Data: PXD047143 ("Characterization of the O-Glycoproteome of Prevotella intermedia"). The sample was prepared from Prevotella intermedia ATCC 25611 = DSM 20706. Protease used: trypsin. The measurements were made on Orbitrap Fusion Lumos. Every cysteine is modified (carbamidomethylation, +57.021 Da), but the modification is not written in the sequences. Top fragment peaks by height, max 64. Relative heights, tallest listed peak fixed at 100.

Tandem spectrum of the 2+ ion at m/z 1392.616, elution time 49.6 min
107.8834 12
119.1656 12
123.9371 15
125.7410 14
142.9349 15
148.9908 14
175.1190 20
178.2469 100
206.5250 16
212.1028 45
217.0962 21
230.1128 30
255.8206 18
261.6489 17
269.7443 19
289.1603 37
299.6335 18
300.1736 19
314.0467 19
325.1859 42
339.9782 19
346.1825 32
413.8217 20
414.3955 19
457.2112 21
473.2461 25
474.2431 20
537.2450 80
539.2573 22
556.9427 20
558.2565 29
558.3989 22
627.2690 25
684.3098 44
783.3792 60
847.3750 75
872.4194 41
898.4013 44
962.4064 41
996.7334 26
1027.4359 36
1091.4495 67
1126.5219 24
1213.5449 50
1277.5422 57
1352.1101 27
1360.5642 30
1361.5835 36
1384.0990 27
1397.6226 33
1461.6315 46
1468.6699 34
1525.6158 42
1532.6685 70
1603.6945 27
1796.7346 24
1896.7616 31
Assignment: QTIMTSNLNNAATM[Oxidation]SVEDYFTM[Oxidation]NR, fairly high, 90%
Molecular formula: C114H182N32O43S3
Calculated mass: 2783.2201 Da
Bond coverage: 11 of 23
Stretches of unproven order: Q1-T2, I3-M4, T5-A12, T13-M14, S15-V16, T21-M22
Fragment annotation:
y1: 175.1190
y2: 289.1603
y4: 537.2450
y5: 684.3098
y6: 847.3750
y7: 962.4064
y8: 1091.4495
y10: 1277.5422
y12: 1525.6158
b2: 230.1128
b4: 474.2431
y4-64: 473.2461
y6-64: 783.3792
y7-64: 898.4013
y9-64: 1126.5219
y10-64: 1213.5449
y12-64: 1461.6315
y13-64: 1532.6685
y14-64: 1603.6945
b2-18: 212.1028
b3-18: 325.1859
b4-17: 457.2112
b5-17: 558.2565
b8-17: 872.4194
precursor-17^2+: 1384.0990